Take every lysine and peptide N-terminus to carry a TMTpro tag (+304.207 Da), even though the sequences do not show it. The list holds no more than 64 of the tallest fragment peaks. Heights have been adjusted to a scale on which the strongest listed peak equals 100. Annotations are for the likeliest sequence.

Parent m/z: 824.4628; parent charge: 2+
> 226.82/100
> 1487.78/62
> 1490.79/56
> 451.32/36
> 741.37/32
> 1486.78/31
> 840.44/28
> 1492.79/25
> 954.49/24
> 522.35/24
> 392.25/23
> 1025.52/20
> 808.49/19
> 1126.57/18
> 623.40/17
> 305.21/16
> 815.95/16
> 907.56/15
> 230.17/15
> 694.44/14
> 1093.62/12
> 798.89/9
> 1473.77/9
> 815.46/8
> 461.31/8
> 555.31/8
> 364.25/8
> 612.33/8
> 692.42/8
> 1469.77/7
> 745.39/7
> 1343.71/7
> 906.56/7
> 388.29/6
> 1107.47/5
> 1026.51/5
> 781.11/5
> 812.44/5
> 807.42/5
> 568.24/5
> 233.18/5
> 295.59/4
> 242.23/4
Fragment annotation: y1 +K at 451.32 | y2 +A at 522.35 | y3 +T at 623.40 | y4 +A at 694.44 | y5 +N at 808.49 | y6 +V at 907.56 | y8 +GE at 1093.62 | b1 +S at 392.25 | b2 +Y at 555.31 | b3 +G at 612.33 | b4 +E at 741.37 | b5 +V at 840.44 | b6 +N at 954.49 | b7 +A at 1025.52 | b8 +T at 1126.57 | a1 at 364.25 | a5 at 812.44 | prec-18(2+) at 815.46 | prec-17(2+) at 815.95 | intact tag at 305.21
Assignment: SYGEVNATAK
Confidence: 0.99
PTMs: only the fixed ones | Elemental formula: C60[13C]14H120N14[15N]4O23 | Theoretical neutral mass: 1646.9125 Da | Precursor mass error: -0.9 ppm | Share of listed intensity explained: 47% | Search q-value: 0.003 | Protein match: Large ribosomal subunit protein uL10 (rplJ, Q6MJ05) | Location: 92-101 | Specificity: one end was not made by the enzyme

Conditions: Enzyme used for proteolysis: trypsin. Spectrometer: Orbitrap Fusion Lumos.